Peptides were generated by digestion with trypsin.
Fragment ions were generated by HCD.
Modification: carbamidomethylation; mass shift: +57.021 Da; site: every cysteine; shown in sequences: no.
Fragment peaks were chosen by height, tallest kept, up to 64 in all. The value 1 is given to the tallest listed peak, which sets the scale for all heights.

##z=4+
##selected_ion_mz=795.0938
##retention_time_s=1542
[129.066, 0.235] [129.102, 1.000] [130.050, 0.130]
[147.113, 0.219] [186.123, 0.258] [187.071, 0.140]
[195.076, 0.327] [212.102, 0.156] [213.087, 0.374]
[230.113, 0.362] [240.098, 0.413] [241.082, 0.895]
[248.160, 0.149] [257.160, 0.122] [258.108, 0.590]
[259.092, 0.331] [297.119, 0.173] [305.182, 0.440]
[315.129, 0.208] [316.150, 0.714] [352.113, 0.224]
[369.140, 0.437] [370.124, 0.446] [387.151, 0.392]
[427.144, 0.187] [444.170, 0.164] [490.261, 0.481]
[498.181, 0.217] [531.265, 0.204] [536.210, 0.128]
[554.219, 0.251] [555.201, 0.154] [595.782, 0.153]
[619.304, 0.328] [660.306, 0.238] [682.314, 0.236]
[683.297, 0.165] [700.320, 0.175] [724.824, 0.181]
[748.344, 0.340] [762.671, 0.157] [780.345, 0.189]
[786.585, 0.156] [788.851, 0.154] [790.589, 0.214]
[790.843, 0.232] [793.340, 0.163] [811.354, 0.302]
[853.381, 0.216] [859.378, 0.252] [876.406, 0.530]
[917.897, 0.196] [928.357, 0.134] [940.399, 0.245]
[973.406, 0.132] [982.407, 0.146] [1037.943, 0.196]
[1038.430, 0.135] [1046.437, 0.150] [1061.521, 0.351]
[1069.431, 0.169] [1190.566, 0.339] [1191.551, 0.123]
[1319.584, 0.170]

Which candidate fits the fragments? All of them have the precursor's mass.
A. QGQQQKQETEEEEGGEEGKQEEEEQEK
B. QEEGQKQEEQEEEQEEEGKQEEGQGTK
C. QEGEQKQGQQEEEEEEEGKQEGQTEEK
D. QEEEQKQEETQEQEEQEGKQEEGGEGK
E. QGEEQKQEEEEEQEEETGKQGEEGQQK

It is B, QEEGQKQEEQEEEQEEEGKQEEGQGTK. Matched b and y ions stand at 1 for A, 23 for B, 5 for C, 3 for D and 6 for E.

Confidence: 99%
Fragment assignments:
y1-H2O 129.102
b2-NH3 241.082
b2 258.108
y8 876.406
y5 490.261
b3-NH3 370.124
y3 305.182
b3-H2O 369.140
b2-H2O 240.098
b3 387.151
a2 230.113
y10 1061.521
y7 748.344
y11 1190.566
int EE 259.092
y6 619.304
b7-NH3 811.354
int GK 186.123
y8-NH3 859.378
b5-H2O 554.219
b8-NH3 940.399
y12 2+ 660.306
b6-H2O 682.314
parent-NH3 4+ 790.843
y1 147.113
y15 2+ 853.381
parent-H2O 4+ 790.589
int EGQ 315.129
y10 2+ 531.265
y18-NH3 2+ 1037.943
y16 2+ 917.897
y14-NH3 2+ 780.345
b4-NH3 427.144
y13 2+ 724.824
b6 700.320
int EGQ-H2O 297.119
y12 1319.584
b9-NH3 1069.431
b6-NH3 683.297
b4 444.170
y14 2+ 788.851
b5-NH3 555.201
y11 2+ 595.782
y18 2+ 1046.437
y2 248.160
y17 2+ 982.407
int EG 187.071
y17-H2O 2+ 973.406
int QK 257.160